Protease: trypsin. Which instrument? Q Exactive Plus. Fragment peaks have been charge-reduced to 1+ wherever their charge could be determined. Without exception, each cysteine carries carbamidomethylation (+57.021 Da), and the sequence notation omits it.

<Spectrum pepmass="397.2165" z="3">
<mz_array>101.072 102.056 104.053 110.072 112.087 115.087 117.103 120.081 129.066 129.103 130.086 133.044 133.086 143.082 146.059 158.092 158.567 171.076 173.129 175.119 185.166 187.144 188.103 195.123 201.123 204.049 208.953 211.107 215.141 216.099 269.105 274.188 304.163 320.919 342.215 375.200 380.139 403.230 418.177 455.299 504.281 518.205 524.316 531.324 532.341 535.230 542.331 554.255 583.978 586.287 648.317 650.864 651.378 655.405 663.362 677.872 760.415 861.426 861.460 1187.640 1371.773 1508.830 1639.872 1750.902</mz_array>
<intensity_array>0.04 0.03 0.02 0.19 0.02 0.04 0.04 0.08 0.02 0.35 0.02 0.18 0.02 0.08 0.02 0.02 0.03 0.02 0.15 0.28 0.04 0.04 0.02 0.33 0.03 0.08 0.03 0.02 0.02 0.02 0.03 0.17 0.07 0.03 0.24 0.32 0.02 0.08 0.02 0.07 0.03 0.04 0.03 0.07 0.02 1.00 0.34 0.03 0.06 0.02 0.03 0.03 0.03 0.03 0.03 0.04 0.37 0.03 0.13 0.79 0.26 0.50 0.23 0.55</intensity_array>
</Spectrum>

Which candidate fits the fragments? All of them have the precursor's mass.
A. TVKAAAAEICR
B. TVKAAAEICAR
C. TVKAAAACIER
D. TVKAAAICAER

D, TVKAAAICAER.

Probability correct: 0.99
Fragment annotation: 102.056: Imm-E, 112.087: Imm-R-NH3, 133.044: Imm-C(cam), 158.092: y1-NH3, 173.129: a2, 175.119: y1, 188.103: y3++, 201.123: b2, 304.163: y2, 342.215: internal-KAAA, 375.200: y3, 518.205: y4-NH3, 524.316: b6-H2O, 535.230: y4, 542.331: b6, 648.317: y5, 861.426: y8